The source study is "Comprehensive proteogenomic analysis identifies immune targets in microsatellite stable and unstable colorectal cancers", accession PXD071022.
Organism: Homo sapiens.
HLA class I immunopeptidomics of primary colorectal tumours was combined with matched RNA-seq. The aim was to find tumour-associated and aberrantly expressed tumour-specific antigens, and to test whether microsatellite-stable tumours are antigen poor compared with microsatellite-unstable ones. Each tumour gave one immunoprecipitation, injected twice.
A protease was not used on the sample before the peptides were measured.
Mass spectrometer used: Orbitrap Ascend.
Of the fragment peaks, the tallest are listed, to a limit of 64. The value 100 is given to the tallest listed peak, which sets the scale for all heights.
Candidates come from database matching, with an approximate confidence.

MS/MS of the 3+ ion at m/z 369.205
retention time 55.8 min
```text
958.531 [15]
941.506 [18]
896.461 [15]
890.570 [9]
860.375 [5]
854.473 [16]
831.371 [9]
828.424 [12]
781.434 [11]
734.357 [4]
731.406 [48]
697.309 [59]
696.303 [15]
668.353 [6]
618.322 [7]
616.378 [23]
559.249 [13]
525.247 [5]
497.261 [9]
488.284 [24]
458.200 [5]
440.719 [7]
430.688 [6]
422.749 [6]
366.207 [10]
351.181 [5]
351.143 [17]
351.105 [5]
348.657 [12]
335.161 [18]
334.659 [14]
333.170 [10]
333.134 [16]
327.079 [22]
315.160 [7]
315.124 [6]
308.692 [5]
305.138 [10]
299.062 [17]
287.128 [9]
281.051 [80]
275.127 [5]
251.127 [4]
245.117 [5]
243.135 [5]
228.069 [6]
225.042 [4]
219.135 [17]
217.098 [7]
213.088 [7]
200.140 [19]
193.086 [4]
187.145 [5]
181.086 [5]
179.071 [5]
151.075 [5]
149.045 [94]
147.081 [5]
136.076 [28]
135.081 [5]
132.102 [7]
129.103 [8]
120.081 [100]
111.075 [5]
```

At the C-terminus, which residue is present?
The residue is leucine or isoleucine (L/I).

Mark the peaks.
132.102 is y1+ +I, 488.284 is y4+ +ARE, 616.378 is y5+ +K, 308.692 is y5++, 731.406 is y6+ +D, 366.207 is y6++, 422.749 is y7++ +I, 958.531 is y8+ +N, 618.322 is b5+, 243.135 is y2-H2O+, 941.506 is y8-NH3+, 120.081 is imm(F)

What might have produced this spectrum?
FNIDKAREI - 99%

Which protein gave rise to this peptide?
SEC14-like protein 1 (SEC14L1, Q92503), residues 289 to 297.

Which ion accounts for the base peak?
That peak, m/z 120.081, is imm(F): the immonium ion of phenylalanine.